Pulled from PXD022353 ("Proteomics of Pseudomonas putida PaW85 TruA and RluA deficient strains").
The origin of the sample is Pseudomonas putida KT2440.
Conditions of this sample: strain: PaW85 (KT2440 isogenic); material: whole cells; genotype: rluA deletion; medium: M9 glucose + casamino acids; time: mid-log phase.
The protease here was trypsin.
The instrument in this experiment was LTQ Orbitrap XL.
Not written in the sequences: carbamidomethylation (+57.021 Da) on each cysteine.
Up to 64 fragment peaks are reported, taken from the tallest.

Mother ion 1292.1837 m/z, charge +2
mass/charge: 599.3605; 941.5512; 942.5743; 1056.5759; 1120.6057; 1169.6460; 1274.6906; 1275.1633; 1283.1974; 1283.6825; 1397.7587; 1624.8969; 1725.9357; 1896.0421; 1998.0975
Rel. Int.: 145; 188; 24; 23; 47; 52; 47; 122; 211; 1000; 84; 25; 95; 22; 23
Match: QTDELTGLTNIEVLDVKDRPAAGK
ID confidence: 0.90
Theoretical neutral mass: 2582.3552 Da | Precursor error: -0.9 ppm | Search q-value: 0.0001 | Source protein: DNA-directed RNA polymerase subunit beta' (rpoC, Q88QP1) | Residues: 1049-1072 | Taxon: Pseudomonas putida | Order taken from the database: Q1-T6, G7-L8, N10-I11, E12-V13, V16-D18, R19-K24
Explained peaks:
599.3605: y6
941.5512: y9
1056.5759: y10
1169.6460: y11
1283.6825: precursor-NH3^2
1397.7587: y13
1624.8969: y15
1725.9357: y16
1896.0421: y18